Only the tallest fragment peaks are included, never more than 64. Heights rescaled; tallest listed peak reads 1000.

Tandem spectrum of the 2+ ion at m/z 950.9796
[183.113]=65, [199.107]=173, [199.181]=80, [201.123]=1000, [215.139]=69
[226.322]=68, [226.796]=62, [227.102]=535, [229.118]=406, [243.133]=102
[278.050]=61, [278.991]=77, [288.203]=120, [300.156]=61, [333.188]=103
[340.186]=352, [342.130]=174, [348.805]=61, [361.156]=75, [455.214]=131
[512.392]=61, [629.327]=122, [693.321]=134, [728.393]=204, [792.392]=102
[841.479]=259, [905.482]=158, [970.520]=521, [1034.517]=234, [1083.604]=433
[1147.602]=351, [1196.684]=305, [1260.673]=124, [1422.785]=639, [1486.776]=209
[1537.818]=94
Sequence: DIADPELLELVEM[+15.9949]ELR
Confidence in the match: 99%
Runners-up: nothing close
Mods: oxidation on M13
Precursor mass error: -2.8 ppm
Explained intensity: 79%
Bond coverage: 10 of 15
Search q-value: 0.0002
From protein: Elongation factor Tu (tuf, Q8KAH0)
Protein positions: 139-154
Precursor neutral mass: 1899.945 Da
Ion assignments:
ion	m/z
a2	201.123
b2	229.118
y2	288.203
b3	300.156
internal PEL	340.186
internal DPE	342.130
internal DPEL	455.214
y5-CH4SO	629.327
y5	693.321
y6-CH4SO	728.393
y6	792.392
y7-CH4SO	841.479
y7	905.482
y8-CH4SO	970.520
y8	1034.517
y9-CH4SO	1083.604
y9	1147.602
y10-CH4SO	1196.684
y10	1260.673
y12-CH4SO	1422.785
y12	1486.776
y13-CH4SO	1537.818

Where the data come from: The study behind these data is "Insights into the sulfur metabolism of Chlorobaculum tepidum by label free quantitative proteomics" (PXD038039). Biological source: Chlorobaculum tepidum TLS. Experimental condition: material: whole cell lysate; time: 40 hours post incubation. The protease here was trypsin. The fragmentation method was HCD.